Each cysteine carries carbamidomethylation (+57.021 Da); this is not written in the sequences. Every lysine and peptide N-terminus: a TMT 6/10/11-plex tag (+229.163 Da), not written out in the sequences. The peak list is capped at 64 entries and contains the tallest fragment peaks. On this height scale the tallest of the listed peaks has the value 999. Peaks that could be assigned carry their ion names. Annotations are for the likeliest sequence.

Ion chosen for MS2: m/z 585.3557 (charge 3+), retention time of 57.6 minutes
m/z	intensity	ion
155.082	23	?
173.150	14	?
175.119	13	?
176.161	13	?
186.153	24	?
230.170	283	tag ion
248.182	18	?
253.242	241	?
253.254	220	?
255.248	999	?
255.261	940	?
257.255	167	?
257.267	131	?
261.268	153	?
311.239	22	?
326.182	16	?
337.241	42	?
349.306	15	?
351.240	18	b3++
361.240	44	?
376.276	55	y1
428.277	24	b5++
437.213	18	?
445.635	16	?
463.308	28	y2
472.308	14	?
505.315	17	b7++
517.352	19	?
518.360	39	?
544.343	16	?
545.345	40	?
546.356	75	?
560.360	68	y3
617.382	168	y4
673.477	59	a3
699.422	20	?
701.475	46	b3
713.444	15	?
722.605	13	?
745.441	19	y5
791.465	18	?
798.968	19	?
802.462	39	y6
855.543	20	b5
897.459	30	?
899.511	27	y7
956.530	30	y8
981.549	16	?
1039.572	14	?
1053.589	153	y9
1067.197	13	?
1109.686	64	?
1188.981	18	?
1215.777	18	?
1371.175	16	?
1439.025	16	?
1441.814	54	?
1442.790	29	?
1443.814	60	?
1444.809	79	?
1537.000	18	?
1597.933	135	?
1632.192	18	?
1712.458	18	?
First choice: GGKPGPGQGPSK
P(correct): 99%
Elemental formula: C69[13C]12H135N18[15N]3O21 | Theoretical neutral mass: 1753.0455 Da | Precursor error: -0.1 ppm | Matched intensity: 21% | Backbone bonds with an ion: 9 of 11 | Protein's organism: Mytilus galloprovincialis | Specificity: one end was not made by the enzyme | Residues whose order the peaks leave open: G1-K3

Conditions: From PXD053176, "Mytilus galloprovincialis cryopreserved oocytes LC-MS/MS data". Organism(s): Mytilus galloprovincialis. The sample: material: oocytes; multiplexed conditions: seawater control, DMSO 1.5 M, ethylene glycol 1.5 M, each cryoprotectant with flash freezing or monitored slow freezing; fraction: 7. The protease here was trypsin. The data come from LTQ Orbitrap Elite.